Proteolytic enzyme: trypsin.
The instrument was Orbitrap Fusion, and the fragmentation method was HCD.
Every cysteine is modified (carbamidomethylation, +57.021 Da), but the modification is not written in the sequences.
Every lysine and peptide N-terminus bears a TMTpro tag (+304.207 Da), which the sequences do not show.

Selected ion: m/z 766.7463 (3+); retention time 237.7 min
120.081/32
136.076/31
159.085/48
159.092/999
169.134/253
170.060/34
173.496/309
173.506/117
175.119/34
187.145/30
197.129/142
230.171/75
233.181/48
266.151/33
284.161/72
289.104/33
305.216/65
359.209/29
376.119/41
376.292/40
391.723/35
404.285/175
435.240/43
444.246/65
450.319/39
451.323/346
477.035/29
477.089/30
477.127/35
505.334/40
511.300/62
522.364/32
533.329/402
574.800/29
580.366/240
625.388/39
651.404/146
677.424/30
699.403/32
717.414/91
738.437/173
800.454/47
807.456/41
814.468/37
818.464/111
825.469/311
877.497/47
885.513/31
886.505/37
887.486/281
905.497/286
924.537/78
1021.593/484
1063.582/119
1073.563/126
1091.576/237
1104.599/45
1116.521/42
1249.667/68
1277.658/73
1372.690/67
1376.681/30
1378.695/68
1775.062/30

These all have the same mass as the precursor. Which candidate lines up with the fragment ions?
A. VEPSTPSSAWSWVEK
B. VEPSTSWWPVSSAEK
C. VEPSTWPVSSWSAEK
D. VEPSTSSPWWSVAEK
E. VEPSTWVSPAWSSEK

B = VEPSTSWWPVSSAEK. Matched b and y ions per candidate: 6 for A, 15 for B, 8 for C, 8 for D and 6 for E.

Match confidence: almost certain, 99%
Fragment annotation: W immonium at 159.092, int PV-CO at 169.134, int PV at 197.129, int PVS-H2O at 266.151, int PVS at 284.161, tag ion at 305.216, a1 at 376.292, b1 at 404.285, y1 at 451.323, a2 at 505.334, y7²⁺ at 511.300, b2 at 533.329, y2 at 580.366, y3 at 651.404, b4-H2O at 699.403, b4 at 717.414, y4 at 738.437, b5-H2O at 800.454, y5-H2O at 807.456, b5 at 818.464, y5 at 825.469, a6 at 877.497, b6-H2O at 887.486, b6 at 905.497, y6 at 924.537, y7 at 1021.593, a7 at 1063.582, b7-H2O at 1073.563, b7 at 1091.576, a8 at 1249.667, b8 at 1277.658